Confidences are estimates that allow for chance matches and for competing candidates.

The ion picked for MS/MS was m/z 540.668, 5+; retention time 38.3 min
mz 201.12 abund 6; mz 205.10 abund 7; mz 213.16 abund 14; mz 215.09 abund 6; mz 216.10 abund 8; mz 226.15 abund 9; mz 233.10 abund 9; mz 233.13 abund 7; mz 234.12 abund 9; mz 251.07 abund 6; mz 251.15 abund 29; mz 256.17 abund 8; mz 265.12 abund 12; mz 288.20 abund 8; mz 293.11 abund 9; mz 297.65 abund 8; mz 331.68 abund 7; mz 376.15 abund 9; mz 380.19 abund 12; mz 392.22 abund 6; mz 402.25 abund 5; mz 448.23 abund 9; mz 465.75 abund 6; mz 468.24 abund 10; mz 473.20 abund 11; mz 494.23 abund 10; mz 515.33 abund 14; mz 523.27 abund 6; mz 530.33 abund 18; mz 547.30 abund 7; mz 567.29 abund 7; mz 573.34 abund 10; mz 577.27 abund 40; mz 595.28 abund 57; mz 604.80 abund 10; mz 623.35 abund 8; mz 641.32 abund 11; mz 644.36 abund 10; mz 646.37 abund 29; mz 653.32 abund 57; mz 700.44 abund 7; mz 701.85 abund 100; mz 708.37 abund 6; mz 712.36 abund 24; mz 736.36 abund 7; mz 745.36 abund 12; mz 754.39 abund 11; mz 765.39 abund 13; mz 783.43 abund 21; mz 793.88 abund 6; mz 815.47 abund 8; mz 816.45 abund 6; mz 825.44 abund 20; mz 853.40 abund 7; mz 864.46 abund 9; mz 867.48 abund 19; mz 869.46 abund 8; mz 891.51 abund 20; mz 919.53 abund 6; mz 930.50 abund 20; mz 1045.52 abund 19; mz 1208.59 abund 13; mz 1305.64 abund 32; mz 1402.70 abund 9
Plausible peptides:
1) LHENTIGVMTNSPPYDFHMLNLR [very high]
Modifications: none
Elemental formula: C119H183N33O35S2
Calculated monoisotopic mass: 2698.2996 Da
Explained intensity: 67%
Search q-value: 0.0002
Precursor neutral mass: 2698.304 Da
Assigned peaks: 205.10 MT-CO internal, 215.09 MT-H2O internal, 216.10 NT internal, 233.10 MT internal, 251.15 b2+, 288.20 y2+, 376.15 PYD internal, 380.19 b3+, 392.22 y6++, 402.25 y3+, 465.75 y7++, 468.24 y11+++, 473.20 PPYD internal, 494.23 b4+, 515.33 y4+, 567.29 a5+, 577.27 b5-H2O+, 595.28 b5+, 604.80 y9++, 646.37 y5+, 653.32 y10++, 701.85 y11++, 708.37 b6+, 736.36 y12-H2O++, 745.36 y12++, 765.39 b7+, 783.43 y6+, 793.88 y13-NH3++, 864.46 b8+, 930.50 y7+, 1045.52 y8+, 1208.59 y9+, 1305.64 y10+, 1402.70 y11+

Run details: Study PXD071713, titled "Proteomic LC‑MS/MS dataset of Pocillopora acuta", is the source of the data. The material is from Pocillopora acuta. The digest was prepared with trypsin. Peptides were fragmented with HCD and the spectra were recorded on Q Exactive HF.